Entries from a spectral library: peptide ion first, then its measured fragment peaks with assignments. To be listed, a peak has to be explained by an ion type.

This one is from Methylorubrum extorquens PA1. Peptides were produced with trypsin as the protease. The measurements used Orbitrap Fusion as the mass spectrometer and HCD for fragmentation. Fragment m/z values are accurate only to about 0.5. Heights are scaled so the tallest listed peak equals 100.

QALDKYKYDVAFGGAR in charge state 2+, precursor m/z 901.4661
136.1 13 imm(Y)
175.3 9 y1
199.9 11 b2
313.2 21 b3
343.1 18 y4-NH3
410.2 17 b4-H2O
428.4 9 b4
478.4 8 y9++
542.1 6 y10++
677.3 15 y7
745.6 8 y13++
802.1 7 y14++
837.5 16 y15++
892.8 100 parent-H2O++
955.5 22 y9
1065.7 6 y10-H2O
1083.7 21 y10
1246.6 17 y11
1374.7 11 y12
Certainty: very strong, 99%

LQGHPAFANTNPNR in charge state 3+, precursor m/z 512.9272
175.2 64 y1
242.1 16 b2
386.2 100 y3
387.3 36 y3 13C
436.3 19 b4
500.3 31 y4
519.4 36 b10++
601.4 20 y5
712.5 17 y13++
751.4 29 b7
752.5 15 b7 13C
822.5 32 b8
823.5 19 b8 13C
1084.6 18 y10-NH3
Certainty: very strong, 99%